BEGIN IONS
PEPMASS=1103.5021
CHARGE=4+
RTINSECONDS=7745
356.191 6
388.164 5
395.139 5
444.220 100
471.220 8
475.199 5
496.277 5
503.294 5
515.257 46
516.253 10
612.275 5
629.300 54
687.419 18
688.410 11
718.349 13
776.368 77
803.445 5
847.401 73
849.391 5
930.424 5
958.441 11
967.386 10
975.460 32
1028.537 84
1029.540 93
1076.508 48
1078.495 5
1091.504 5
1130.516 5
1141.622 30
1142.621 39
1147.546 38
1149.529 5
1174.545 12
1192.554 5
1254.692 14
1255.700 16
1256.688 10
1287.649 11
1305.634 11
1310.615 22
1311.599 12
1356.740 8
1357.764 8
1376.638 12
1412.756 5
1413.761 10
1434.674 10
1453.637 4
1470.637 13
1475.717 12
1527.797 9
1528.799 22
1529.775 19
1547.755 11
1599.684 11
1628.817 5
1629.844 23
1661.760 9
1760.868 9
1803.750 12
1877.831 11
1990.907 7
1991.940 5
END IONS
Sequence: VC(+57.02)QSFDTEKPALVDASEIQNLDFGFEC(+57.02)YATQAFNAPDGR - confident, 99%
Modifications: carbamidomethylation on C2 and carbamidomethylation on C27 | Elemental formula: C192H284N50O66S2 | Theoretical neutral mass: 4409.9845 Da | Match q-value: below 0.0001 | From protein: Sucrose-6-phosphate hydrolase (scrB, P13522) | Organism: Streptococcus mutans | Observed mass: 4409.979 Da
Peaks accounted for: {"y4": 444.220, "y5": 515.257, "y6": 629.300, "y7": 776.368, "y8": 847.401, "y9": 975.460, "y10": 1076.508, "y11": 1147.546, "y12": 1310.615, "y13": 1470.637, "y14": 1599.684, "y16": 1803.750, "b3": 388.164, "b4": 475.199, "b8": 967.386, "b12": 1376.638, "b13": 1475.717, "b15": 1661.760, "b17": 1877.831, "b18": 1990.907, "y6-17": 612.275, "y9-17": 958.441, "y11-17": 1130.516, "b17-18^2": 930.424, "internal IQN": 356.191, "internal C(+57.02)YA": 395.139, "internal QNLD": 471.220, "internal PALVD": 496.277}

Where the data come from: Sample from Streptococcus mutans serotype C. Streptococcus mutans wild type and deletion mutants of sortase A and the 4'-phosphopantetheinyl transferase Sfp were compared. These runs are the proteomes of cytoplasmic membrane preparations from each strain. The design tests how the gene deletions change the membrane proteome. Conditions of this sample: material: cytoplasmic membrane; medium: Terleckyj defined medium; genotype: sfp deletion. Peptides were generated by digestion with trypsin. The experiment used Q Exactive HF as its mass spectrometer.